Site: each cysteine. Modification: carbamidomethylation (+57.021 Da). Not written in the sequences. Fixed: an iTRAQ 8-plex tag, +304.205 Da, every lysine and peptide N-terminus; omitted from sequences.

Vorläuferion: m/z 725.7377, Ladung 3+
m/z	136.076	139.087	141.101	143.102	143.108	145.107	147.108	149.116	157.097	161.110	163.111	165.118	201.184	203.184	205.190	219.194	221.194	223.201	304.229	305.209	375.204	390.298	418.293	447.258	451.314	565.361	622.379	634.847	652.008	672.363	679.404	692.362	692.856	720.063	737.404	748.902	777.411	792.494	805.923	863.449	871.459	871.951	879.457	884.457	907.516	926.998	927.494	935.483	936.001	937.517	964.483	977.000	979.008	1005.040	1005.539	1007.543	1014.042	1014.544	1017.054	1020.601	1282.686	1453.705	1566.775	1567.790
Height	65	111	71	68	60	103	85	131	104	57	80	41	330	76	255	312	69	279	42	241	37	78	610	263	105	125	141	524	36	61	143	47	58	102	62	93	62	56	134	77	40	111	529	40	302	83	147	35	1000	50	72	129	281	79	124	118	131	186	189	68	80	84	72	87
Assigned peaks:
| m/z | ion |
|---|---|
| 305.21 | whole tag |
| 390.30 | a1 |
| 418.29 | b1 |
| 447.26 | y5²⁺ |
| 451.31 | y1 |
| 565.36 | b2 |
| 622.38 | y3 |
| 634.85 | y8²⁺ |
| 679.40 | b3 |
| 692.36 | y9²⁺ |
| 720.06 | p-NH3³⁺ |
| 737.40 | y4 |
| 748.90 | y10²⁺ |
| 777.41 | b10²⁺ |
| 792.49 | b4 |
| 805.92 | b11²⁺ |
| 879.46 | y12²⁺ |
| 907.52 | b5 |
| 1020.60 | b6 |
| 1282.69 | b8 |
Candidate peptides:
1. IFNLDLFDRDGNK, secure
Modifications: only the fixed ones
Formula: C84[13C]14H155N25[15N]2O28
Calculated monoisotopic mass: 2174.1945 Da
Share of listed intensity explained: 40%
Bond coverage: 11 of 12
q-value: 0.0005
From protein: Uncharacterized protein (PHATR_46917, B5Y470)
Location: 38-50
Taxon: Phaeodactylum tricornutum
Order taken from the database: F7-D8

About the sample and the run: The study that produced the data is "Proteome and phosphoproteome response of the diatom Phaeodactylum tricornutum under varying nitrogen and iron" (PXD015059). Taxon: Phaeodactylum tricornutum. The sample: material: cells. The protease here was trypsin. The experiment used LTQ Orbitrap Velos as its mass spectrometer.